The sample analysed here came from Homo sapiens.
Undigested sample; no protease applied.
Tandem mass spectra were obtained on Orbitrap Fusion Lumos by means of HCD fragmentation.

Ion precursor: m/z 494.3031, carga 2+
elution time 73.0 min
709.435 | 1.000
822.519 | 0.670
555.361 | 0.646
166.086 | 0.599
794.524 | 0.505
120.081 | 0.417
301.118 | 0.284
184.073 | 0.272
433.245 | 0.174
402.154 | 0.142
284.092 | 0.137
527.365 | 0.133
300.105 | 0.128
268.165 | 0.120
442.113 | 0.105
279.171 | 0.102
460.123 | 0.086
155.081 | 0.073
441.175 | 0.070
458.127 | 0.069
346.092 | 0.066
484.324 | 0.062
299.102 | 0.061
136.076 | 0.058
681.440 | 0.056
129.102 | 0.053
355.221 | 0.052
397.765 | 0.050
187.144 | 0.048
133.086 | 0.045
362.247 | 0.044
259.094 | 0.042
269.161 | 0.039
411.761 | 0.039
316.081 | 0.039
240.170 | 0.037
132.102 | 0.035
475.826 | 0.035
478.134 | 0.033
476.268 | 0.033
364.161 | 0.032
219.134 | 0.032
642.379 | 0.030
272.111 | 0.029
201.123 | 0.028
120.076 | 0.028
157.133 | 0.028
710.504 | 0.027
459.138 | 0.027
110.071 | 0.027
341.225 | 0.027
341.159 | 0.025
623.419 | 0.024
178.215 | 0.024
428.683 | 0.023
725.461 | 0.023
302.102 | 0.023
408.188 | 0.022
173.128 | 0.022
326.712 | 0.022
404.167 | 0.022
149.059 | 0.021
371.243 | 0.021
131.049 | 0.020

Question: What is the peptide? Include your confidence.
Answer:
* LRTLAPGLF (prob. 99%)

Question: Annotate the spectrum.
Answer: y(1) = 166.086 | y(2) = 279.171 | y(4) = 433.245 | b(3) = 371.243 | b(4) = 484.324 | b(5) = 555.361 | b(6)++ = 326.712 | b(7) = 709.435 | b(7)++ = 355.221 | b(8) = 822.519 | b(8)++ = 411.761 | a(5) = 527.365 | a(7) = 681.440 | a(8) = 794.524 | internal PG = 155.081 | internal PGL = 268.165 | Imm-F = 120.081

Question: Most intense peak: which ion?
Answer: At m/z 709.435: b(7), corresponding to the first 7 residues (LRTLAPG), charge 1+.

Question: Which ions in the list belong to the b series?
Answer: b3, b4, b5, b6, b7 and b8.